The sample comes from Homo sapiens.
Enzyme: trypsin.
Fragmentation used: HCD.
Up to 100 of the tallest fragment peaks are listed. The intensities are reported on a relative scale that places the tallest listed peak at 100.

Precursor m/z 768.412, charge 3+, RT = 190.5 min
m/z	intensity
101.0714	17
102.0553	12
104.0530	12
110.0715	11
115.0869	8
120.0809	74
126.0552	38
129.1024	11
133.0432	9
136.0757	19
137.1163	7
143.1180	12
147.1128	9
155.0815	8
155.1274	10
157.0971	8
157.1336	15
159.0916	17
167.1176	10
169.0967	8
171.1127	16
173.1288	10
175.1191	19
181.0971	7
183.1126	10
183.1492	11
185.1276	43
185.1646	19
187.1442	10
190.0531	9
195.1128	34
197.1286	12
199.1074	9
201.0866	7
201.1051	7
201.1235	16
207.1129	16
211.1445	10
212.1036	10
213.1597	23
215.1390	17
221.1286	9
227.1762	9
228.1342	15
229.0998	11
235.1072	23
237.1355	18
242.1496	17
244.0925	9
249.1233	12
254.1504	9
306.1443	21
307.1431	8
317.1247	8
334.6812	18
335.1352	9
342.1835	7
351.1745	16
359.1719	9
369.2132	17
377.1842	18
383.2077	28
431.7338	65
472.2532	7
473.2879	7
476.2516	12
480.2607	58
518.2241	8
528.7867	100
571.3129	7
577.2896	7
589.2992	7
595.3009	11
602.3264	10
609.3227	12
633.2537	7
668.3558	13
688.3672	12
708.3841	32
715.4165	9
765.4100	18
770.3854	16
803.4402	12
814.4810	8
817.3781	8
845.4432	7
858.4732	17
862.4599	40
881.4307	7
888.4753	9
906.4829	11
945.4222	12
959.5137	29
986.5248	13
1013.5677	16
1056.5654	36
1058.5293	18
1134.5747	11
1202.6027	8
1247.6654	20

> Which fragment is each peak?
y10++ (528.7867), imm F (120.0809), y8++ (431.7338), y9++ (480.2607), y8 (862.4599), y10 (1056.5654), int PP (195.1128), b6 (708.3841), y9 (959.5137), y7++ (383.2077), b11 (1247.6654), y1 (175.1191), y6++ (334.6812), b2 (237.1355), y7 (765.4100), int PT-CO (171.1127), b3 (351.1745), y6 (668.3558), imm M (104.0530), int LP-CO (183.1492), int PM (229.0998), b10 (1134.5747), b8 (906.4829), imm H (110.0715), b5 (595.3009), int PP-CO (167.1176), int LP (211.1445), int NP (212.1036), b8-H2O (888.4753), int PT (199.1074), int NPF (359.1719), b5-H2O (577.2896), int PML (342.1835), int NPFL (472.2532), int PT-H2O (181.0971), int PM-CO (201.1051)

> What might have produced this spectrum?
VHNPFLPTPMLPPPPPPPMAR
Probability correct: 99%

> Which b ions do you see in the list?
b2, b3, b5, b6, b8, b10 and b11.

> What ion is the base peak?
m/z 528.7867 is labelled y10++, which refers to the last 10 residues (PPPPPPPMAR), charge 2+.